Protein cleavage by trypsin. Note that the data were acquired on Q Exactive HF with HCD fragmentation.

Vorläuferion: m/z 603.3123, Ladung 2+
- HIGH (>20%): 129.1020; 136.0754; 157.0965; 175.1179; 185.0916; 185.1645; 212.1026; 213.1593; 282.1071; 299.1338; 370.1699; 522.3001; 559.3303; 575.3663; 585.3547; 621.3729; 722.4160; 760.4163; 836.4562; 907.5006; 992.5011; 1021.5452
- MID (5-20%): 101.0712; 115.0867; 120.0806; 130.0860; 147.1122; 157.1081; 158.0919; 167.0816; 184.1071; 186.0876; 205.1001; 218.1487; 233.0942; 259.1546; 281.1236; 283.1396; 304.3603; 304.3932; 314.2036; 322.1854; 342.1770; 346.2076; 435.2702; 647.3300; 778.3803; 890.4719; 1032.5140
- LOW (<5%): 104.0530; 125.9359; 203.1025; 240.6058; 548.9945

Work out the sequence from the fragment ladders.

The precursor is at m/z 603.3123, its charge is 2+, and its neutral mass is 1204.610 Da.

y series from the C-terminal end, starting value H2O + H+ (19.018):
y1 175.1179: +156.1001 = R
y2 322.1854: +147.0675 = F
y3 435.2702: +113.0848 = L/I
y4 522.3001: +87.0299 = S
y5 621.3729: +99.0728 = V
y6 722.4160: +101.0431 = T
y7 836.4562: +114.0402 = N
y8 907.5006: +71.0444 = A
y9 1021.5452: +114.0446 = N
What remains between the final y ion and the whole peptide (MH+)? 184.07 = a gap that could be P + S

The b series goes from the N-terminus, and its starting value is a proton (1.007):
b2 185.0916: +184.0843 = a gap that could be P + S
b3 299.1338: +114.0422 = N
b4 370.1699: +71.0361 = A

Result: <gap 184.0843>NANTVSLFR, incomplete where a mass is shown. L is written for L/I.

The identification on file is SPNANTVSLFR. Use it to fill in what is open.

Gap 184.0843 -> SP (184.085)
Total: 1204.620 Da calculated, 1204.610 Da from the precursor.

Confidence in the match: good, 90%
Annotation: 157.10 [a2], 836.46 [y7], 185.09 [b2], 907.50 [y8], 1021.55 [y9], 722.42 [y6], 621.37 [y5], 522.30 [y4], 175.12 [y1], 299.13 [b3], 370.17 [b4], 282.11 [b3-NH3], 212.10 [int PN], 184.11 [int PN-CO], 158.09 [y1-NH3], 283.14 [int PNA], 120.08 [imm F], 281.12 [b3-H2O], 322.19 [y2], 186.09 [int NA], 890.47 [y8-NH3], 157.11 [y1-H2O], 342.18 [a4], 435.27 [y3], 167.08 [b2-H2O]